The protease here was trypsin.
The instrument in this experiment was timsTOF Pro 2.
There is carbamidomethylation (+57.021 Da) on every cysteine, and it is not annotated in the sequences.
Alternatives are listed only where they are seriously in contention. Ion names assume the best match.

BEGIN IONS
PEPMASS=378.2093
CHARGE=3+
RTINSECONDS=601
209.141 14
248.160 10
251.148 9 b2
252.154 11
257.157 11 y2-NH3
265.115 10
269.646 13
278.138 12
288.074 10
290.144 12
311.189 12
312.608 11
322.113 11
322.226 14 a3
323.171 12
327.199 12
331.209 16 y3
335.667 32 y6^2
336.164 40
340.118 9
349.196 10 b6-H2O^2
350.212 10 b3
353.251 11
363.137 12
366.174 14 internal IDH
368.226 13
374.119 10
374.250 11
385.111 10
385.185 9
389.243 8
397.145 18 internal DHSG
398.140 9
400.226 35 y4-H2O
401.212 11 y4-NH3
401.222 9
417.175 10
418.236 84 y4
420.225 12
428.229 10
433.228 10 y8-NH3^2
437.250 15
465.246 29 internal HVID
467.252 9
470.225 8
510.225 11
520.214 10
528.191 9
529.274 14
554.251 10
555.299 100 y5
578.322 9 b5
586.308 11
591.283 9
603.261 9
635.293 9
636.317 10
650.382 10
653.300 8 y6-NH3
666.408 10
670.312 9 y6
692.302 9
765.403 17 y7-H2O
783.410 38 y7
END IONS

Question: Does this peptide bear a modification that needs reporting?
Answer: No modification to report.

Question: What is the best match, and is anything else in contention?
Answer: {"IHVIDHSGVR": "99%"}

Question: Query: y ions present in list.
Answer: y3, y4, y5, y6 and y7.

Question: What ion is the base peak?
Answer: m/z 555.299 is labelled y5, which refers to the last 5 residues (HSGVR), charge 1+.